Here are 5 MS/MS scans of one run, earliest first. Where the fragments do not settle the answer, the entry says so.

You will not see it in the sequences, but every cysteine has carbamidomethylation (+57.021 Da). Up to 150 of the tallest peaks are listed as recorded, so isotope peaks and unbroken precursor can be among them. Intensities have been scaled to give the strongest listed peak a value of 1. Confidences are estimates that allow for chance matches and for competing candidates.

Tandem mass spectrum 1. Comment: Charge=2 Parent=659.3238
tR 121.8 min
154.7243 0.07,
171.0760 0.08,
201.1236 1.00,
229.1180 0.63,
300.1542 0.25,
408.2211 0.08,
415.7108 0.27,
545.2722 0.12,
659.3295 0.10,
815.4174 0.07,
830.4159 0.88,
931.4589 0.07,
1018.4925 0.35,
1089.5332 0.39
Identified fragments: {"830.4159": "y6+", "415.7108": "y6++", "931.4589": "y7+ +T", "1018.4925": "y8+ +S", "1089.5332": "y9+ +A", "545.2722": "y9++", "229.1180": "b2+ +DI", "300.1542": "b3+ +A", "201.1236": "a2+"}
Matches:
#1 DIASTP[Oxidation]HELYR, 30%
#2 DIASTPH[Oxidation]ELYR, 10%
#3 anything else, 60%
Too few site-determining ions to place the modification firmly.
Measured neutral mass: 1316.633 Da

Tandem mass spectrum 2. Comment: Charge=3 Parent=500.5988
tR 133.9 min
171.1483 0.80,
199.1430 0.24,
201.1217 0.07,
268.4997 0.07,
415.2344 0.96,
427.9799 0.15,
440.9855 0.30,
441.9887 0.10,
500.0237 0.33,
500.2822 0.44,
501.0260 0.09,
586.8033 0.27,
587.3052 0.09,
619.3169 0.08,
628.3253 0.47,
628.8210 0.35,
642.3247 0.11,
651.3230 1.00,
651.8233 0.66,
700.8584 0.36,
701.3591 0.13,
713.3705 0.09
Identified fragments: {"415.2344": "y7++", "586.8033": "y10++ +S[Formyl]LD", "651.3230": "y11++ +E", "700.8584": "y12++ +V", "199.1430": "b2+ +VV", "713.3705": "y6-NH3+", "642.3247": "y11-H2O++", "171.1483": "a2+", "587.3052": "y10++ isotope", "651.8233": "y11++ isotope", "701.3591": "y12++ isotope"}
Matches:
#1 VVES[Formyl]LDVGQDRVR, 40%
#2 anything else, 60%
Measured neutral mass: 1498.775 Da

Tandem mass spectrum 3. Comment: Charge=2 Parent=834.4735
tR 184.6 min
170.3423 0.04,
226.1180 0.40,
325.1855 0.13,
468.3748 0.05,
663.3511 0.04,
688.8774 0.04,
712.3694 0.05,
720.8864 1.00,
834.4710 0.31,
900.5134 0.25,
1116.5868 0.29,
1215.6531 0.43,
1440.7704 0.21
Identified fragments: {"900.5134": "y8+", "1116.5868": "y10+ +S[Formyl]T", "1215.6531": "y11+ +V", "1440.7704": "y13+ +PQ", "720.8864": "y13++", "663.3511": "y12-H2O++", "712.3694": "y13-NH3++", "834.4710": "precursor++", "226.1180": "int. PQ", "325.1855": "int. VPQ"}
Matches:
#1 KVPQVS[Formyl]TPTLVEVSR, 25%
#2 KVPQVST[Formyl]PTLVEVSR, 10%
#3 anything else, 65%
Too few site-determining ions to place the modification firmly.
Measured neutral mass: 1666.932 Da

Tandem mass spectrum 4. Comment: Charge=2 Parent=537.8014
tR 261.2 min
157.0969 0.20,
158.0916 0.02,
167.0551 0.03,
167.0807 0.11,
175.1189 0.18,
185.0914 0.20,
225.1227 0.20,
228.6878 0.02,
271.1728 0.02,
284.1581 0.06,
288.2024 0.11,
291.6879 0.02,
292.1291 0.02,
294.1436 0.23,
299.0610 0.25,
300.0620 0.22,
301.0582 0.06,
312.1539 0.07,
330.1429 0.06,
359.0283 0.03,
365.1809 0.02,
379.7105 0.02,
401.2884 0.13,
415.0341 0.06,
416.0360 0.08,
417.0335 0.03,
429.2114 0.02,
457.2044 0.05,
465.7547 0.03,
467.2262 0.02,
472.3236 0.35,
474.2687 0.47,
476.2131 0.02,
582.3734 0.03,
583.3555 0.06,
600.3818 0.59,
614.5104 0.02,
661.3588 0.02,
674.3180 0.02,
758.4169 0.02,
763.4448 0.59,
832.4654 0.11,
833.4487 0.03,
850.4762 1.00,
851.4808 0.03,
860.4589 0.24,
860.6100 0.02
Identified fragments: {"175.1189": "y1+ +R", "288.2024": "y2+ +L", "401.2884": "y3+ +L", "472.3236": "y4+ +A", "600.3818": "y5+ +Q", "763.4448": "y6+ +Y", "850.4762": "y7+ +S", "474.2687": "y8++ +P", "225.1227": "b2+ +[Formyl]-VP", "312.1539": "b3+ +S", "674.3180": "b6+ +YQA", "158.0916": "y1-NH3+", "271.1728": "y2-NH3+", "583.3555": "y5-NH3+", "832.4654": "y7-H2O+", "833.4487": "y7-NH3+", "465.7547": "y8-NH3++", "294.1436": "b3-H2O+", "457.2044": "b4-H2O+", "284.1581": "a3+", "157.0969": "int. PS-CO", "167.0807": "int. PS-H2O", "185.0914": "int. PS", "292.1291": "int. YQ", "476.2131": "int. PSYQ", "851.4808": "y7+ isotope"}
Matches:
#1 [Formyl]-VPSYQALLR, 85%
#2 anything else, 15%
Modifications: formylation on the N-terminus
Error: +1.2 ppm
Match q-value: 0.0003
From protein: Collagen alpha-1(VI) chain (COL6A1, P12109)
Measured neutral mass: 1073.588 Da

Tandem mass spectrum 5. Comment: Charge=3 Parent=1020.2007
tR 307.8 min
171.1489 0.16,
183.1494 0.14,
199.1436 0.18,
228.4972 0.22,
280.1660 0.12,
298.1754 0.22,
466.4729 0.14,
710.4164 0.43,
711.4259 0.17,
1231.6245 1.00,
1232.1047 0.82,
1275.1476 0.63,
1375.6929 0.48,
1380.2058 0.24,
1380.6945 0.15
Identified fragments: {"1375.6929": "y12+", "1231.6245": "y22++", "1275.1476": "y23++ +S", "1380.2058": "y25++ +PL", "199.1436": "b2+ +VV", "171.1489": "a2+", "280.1660": "int. VTP-H2O", "298.1754": "int. VTP"}
Matches:
#1 VVTPLSPPTNLHLEANPDTGVLTVSW[Oxidation]ER, 20%
#2 VVTPLSPPTNLHLEANP[Oxidation]DTGVLTVSWER, 15%
#3 anything else, 65%
Too few site-determining ions to place the modification firmly.
Measured neutral mass: 3057.580 Da

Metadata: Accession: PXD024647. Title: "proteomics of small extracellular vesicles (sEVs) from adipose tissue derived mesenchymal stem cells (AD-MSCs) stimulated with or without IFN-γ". Organism(s): Homo sapiens. The study asks how interferon-gamma pre-conditioning of human adipose tissue-derived mesenchymal stem cells changes the protein cargo of their small extracellular vesicles, which are tested as a therapy for liver cirrhosis. Vesicles from unstimulated and IFN-gamma-stimulated cells were compared by label-free proteomics, one preparation per condition. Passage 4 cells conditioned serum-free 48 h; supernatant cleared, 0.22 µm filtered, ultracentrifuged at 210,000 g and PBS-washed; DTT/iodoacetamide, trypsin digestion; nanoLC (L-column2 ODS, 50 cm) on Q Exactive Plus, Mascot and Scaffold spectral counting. Conditions of this sample: strain: adipose tissue-derived mesenchymal stem cells (passage 4); material: small extracellular vesicles from culture supernatant; treatment: none (control); medium: serum-free advanced DMEM with GlutaMAX; time: 48 h conditioning; extract: ultracentrifugation-enriched small extracellular vesicles, tryptic digest. Proteolysis was carried out with trypsin.